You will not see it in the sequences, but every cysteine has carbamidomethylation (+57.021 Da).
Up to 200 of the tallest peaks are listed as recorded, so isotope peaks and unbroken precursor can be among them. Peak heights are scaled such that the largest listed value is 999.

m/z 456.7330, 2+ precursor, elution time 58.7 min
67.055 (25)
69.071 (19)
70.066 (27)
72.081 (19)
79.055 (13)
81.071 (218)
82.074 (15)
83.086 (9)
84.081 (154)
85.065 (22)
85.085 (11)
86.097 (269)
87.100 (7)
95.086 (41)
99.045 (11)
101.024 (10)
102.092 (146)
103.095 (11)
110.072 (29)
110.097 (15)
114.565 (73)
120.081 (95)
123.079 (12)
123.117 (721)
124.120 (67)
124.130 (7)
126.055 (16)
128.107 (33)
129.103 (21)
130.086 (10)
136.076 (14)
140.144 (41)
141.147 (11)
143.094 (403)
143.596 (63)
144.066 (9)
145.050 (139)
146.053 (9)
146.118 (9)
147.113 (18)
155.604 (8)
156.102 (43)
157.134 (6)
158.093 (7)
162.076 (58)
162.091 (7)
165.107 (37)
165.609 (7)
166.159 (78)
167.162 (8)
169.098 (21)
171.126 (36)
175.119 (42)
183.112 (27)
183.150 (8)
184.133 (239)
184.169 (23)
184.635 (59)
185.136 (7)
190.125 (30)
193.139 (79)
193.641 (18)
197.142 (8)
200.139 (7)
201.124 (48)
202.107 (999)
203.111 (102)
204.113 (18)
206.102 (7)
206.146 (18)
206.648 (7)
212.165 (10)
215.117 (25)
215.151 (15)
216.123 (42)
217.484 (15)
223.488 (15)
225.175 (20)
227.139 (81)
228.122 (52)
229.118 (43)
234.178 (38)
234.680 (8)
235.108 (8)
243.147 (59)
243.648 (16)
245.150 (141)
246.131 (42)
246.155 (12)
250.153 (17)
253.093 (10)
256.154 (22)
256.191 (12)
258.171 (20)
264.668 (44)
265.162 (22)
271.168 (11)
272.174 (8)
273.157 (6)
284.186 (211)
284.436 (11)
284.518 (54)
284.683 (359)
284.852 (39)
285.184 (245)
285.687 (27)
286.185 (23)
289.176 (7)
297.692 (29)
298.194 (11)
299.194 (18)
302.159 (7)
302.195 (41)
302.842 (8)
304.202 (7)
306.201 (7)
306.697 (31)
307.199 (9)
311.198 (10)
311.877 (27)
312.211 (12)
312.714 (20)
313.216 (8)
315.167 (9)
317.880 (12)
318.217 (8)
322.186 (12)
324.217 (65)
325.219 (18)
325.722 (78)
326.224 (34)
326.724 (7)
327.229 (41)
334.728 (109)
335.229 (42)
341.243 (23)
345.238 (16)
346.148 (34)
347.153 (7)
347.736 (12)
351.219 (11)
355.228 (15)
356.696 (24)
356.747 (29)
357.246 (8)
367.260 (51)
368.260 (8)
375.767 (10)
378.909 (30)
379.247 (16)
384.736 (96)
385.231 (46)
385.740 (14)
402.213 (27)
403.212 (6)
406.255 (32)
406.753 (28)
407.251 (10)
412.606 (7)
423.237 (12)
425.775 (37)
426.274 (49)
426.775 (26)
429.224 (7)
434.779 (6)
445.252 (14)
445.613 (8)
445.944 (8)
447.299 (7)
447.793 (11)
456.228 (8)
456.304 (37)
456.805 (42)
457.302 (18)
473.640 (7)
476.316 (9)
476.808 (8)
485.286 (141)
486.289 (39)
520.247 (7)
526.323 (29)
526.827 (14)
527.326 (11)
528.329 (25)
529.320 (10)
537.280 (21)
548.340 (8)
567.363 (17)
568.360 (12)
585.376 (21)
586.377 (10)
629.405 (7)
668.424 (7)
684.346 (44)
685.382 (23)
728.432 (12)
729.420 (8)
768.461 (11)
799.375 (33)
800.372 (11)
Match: IDFNTFR 90%
Elemental formula: C42H61N11O12; Calculated monoisotopic mass: 911.4501 Da; Precursor mass error: +1.5 ppm; Share of listed intensity explained: 7%; Cleavages seen: 6 of 6; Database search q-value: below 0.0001; From protein: Glutathione peroxidase 2 (Gpx2, Q9JHC0); Residues: 21-27; Organism: Mus musculus; Order not fixed by the main ion series: none
Peak identities:
- immonium L/I, 86.097
- immonium L/I isotope, 87.100
- immonium F, 120.081
- y1-NH3, 158.093
- y1, 175.119
- a2, 201.124
- b2, 229.118
- y2, 322.186
- y3, 423.237
- y4-NH3, 520.247
- y4, 537.280
- y5, 684.346
- y6, 799.375
- y6 isotope, 800.372

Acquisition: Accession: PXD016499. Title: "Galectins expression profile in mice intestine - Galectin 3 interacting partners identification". The sample was prepared from Mus musculus. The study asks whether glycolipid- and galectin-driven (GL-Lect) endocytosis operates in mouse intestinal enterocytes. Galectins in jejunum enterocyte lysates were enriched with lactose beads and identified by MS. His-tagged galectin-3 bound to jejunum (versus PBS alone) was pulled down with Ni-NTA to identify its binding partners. Recorded for this sample: strain: C57BL/6; material: jejunum enterocytes. Digestion enzyme: trypsin. Frag. method: HCD.